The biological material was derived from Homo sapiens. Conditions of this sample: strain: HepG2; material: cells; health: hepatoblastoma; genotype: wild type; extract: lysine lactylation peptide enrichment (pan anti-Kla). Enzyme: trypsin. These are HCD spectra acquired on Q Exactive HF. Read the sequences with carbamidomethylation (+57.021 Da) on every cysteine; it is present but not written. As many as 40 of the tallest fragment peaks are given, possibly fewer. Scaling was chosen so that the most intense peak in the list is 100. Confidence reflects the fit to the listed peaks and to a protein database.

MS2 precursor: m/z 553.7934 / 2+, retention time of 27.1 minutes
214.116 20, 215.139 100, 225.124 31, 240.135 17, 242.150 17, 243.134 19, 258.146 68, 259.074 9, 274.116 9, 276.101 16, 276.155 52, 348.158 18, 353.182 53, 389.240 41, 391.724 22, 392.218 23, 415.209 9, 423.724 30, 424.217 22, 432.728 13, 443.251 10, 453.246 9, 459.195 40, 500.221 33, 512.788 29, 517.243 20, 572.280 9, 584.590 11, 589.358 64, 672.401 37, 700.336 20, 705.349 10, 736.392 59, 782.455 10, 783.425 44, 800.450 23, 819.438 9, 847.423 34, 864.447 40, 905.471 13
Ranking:
1. ELQM(+15.99)K(+72.02)LEK (75%)
Identified fragments: 215.14: a2, 225.12: b2-H2O, 242.15: internal LQ, 243.13: b2, 258.15: y2-H2O, 276.10: internal QM(+15.99), 276.16: y2, 348.16: internal M(+15.99)K(+72.02), 353.18: b3-H2O, 389.24: y3, 423.72: y6-H2O(2+), 424.22: y6-NH3(2+), 432.73: y6(2+), 443.25: internal K(+72.02)LE, 500.22: b4-H2O, 589.36: y4, 700.34: b5-H2O, 736.39: y5, 800.45: y6-CH4SO, 847.42: y6-NH3, 864.45: y6